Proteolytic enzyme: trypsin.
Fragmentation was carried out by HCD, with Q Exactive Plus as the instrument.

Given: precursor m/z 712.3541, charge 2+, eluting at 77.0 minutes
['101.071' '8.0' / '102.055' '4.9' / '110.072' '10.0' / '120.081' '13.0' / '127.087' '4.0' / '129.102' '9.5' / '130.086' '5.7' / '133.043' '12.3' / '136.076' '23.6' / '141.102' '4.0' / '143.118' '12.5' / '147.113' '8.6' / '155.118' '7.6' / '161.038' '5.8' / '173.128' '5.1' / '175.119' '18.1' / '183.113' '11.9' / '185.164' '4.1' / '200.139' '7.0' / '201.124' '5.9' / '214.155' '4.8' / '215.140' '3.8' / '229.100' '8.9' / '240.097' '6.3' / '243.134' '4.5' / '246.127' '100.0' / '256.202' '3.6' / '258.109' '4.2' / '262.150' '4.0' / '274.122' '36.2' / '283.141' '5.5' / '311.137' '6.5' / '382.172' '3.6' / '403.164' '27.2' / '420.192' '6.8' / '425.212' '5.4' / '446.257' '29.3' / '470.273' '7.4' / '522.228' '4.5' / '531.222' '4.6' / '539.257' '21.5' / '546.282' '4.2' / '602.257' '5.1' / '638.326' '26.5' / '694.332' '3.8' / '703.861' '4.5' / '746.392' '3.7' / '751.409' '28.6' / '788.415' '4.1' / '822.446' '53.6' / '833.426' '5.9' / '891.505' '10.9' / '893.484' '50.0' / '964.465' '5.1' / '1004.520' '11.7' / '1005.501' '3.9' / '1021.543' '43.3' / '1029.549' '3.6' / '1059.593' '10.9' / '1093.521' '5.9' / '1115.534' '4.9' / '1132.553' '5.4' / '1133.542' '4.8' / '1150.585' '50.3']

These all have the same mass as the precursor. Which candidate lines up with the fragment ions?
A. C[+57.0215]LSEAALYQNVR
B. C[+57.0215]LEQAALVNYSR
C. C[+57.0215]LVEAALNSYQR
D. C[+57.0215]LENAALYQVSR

B = C[+57.0215]LEQAALVNYSR.

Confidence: 0.99
Matched peaks: immonium Q at 101.07, immonium E at 102.06, a1+ at 133.04, immonium Y at 136.08, y1+ at 175.12, LE-CO internal at 215.14, EQ-H2O internal at 240.10, LE internal at 243.13, a2+ at 246.13, EQ internal at 258.11, y2+ at 262.15, b2+ at 274.12, b3+ at 403.16, y3+ at 425.21, y4-NH3+ at 522.23, b4+ at 531.22, y4+ at 539.26, b5+ at 602.26, y5+ at 638.33, y6+ at 751.41, y7+ at 822.45, y8+ at 893.48, y9-NH3+ at 1004.52, y9+ at 1021.54, y10+ at 1150.59